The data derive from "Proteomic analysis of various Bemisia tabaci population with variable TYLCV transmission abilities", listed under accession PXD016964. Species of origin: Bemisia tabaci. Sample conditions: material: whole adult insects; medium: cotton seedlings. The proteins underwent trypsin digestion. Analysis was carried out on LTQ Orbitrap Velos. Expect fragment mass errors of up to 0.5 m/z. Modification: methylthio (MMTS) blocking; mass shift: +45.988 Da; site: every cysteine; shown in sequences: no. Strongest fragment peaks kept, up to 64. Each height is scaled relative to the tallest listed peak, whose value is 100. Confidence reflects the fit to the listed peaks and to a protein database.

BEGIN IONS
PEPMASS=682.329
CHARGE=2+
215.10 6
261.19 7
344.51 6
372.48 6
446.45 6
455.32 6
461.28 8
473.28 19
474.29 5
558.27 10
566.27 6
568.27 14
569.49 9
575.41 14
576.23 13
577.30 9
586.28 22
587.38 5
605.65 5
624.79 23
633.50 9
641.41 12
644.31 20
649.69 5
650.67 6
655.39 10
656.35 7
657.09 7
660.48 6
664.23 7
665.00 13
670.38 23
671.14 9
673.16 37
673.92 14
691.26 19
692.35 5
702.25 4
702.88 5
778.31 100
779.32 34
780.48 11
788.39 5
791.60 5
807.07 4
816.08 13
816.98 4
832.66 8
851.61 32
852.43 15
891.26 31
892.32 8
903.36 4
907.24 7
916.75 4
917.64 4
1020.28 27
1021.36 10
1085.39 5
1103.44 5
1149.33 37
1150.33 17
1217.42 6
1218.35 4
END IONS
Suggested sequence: TLEEISDDTVNK
ID confidence: confident, 99%
Formula: C56H94N14O25; Cleavages seen: 9 of 11; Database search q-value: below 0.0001; Protein: 3-hydroxyisobutyryl-CoA hydrolase, mitochondrial (BEMITA_LOCUS4375, A0A9P0F1M6); Protein positions: 394-405; Protein's organism: Bemisia tabaci; Neutral mass: 1362.643 Da; Order not fixed by the main ion series: T1-L2, T9-V10
Matched peaks:
| m/z | ion |
|---|---|
| 215.10 | b(2)+ |
| 261.19 | y(2)+ |
| 446.45 | y(8)++ |
| 455.32 | b(4)-H2O+ |
| 461.28 | y(4)+ |
| 473.28 | b(4)+ |
| 474.29 | b(4)+ iso1 |
| 558.27 | a(5)+ or y(5)-H2O+ |
| 568.27 | b(5)-H2O+ |
| 575.41 | y(10)++ |
| 586.28 | b(5)+ |
| 587.38 | b(5)+ iso1 |
| 655.39 | b(6)-H2O+ |
| 691.26 | y(6)+ |
| 692.35 | y(6)+ iso1 |
| 778.31 | y(7)+ |
| 779.32 | y(7)+ iso1 |
| 788.39 | b(7)+ |
| 891.26 | y(8)+ |
| 892.32 | y(8)+ iso1 |
| 903.36 | b(8)+ |
| 1020.28 | y(9)+ |
| 1021.36 | y(9)+ iso1 |
| 1085.39 | b(10)-H2O+ |
| 1103.44 | b(10)+ |
| 1149.33 | y(10)+ |
| 1150.33 | y(10)+ iso1 |
| 1217.42 | b(11)+ |
| 1218.35 | b(11)+ iso1 |